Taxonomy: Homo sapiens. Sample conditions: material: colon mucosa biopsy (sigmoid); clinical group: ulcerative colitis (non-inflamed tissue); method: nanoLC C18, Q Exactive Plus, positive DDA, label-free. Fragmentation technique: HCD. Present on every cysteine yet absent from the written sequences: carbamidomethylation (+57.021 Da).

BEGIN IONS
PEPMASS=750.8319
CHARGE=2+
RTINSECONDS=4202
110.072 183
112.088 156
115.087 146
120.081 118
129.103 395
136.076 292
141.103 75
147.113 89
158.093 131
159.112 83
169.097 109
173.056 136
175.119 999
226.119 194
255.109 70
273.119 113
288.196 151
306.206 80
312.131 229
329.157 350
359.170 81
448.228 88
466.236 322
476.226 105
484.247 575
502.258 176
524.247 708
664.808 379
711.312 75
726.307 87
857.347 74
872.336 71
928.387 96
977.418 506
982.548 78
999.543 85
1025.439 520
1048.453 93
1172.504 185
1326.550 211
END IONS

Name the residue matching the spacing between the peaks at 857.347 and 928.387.
A residue mass of 71.037, that of alanine (A), matches the observed gap of 71.040.

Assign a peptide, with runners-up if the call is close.
1. GDRFPAMSDAYDR (0.99)

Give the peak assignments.
y1 175.12; y4 524.25; y6 726.31; y7 857.35; y8 928.39; y9 1025.44; y10 1172.50; y11²⁺ 664.81; b2 173.06; b3 329.16; b4 476.23; b9 977.42; b10 1048.45; b12 1326.55; y1-NH3 158.09; y2-NH3 273.12; b3-NH3 312.13; a4 448.23; internal-PA-CO 141.10; internal-PA 169.10; imm R-NH3 112.09; imm F 120.08; imm Y 136.08